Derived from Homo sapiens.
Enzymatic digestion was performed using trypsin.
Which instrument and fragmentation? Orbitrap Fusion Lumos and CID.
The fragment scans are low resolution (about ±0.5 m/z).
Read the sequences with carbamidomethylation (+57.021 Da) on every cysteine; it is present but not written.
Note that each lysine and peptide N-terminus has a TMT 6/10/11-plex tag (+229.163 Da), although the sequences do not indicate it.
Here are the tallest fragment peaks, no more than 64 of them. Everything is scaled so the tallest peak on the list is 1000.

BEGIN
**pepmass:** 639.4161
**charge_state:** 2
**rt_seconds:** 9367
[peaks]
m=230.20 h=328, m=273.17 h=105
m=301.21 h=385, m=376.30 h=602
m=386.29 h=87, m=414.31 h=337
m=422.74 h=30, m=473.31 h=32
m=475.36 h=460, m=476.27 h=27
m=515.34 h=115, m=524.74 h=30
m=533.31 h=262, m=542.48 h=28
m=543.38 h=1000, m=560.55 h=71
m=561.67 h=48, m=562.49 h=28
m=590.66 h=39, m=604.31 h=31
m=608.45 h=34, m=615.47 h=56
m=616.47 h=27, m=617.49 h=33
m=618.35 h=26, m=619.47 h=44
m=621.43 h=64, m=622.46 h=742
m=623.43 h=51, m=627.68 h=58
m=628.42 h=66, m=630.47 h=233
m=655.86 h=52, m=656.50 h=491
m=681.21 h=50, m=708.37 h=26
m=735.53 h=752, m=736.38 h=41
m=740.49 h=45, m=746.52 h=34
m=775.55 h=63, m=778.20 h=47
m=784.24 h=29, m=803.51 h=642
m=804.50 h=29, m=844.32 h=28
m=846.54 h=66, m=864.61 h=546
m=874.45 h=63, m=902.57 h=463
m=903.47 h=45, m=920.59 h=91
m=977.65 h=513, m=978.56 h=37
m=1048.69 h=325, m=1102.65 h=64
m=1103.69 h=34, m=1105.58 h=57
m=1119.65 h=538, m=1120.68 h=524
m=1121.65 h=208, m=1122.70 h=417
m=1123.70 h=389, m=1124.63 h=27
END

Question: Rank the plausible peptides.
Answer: ALELFVK, firm

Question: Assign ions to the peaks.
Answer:
mz,ion
273.17,a1+
301.21,b1+
376.30,y1+
386.29,a2+
414.31,b2+
475.36,y2+
476.27,y2+ M+1
515.34,a3+
543.38,b3+
622.46,y3+
623.43,y3+ M+1
628.42,a4+
630.47,prec-H2O++
656.50,b4+
735.53,y4+
736.38,y4+ M+1
775.55,a5+
803.51,b5+
804.50,b5+ M+1
846.54,y5-H2O+
864.61,y5+
902.57,b6+
903.47,b6+ M+1
977.65,y6+
978.56,y6+ M+1

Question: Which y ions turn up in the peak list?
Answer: y1, y2, y3, y4, y5 and y6.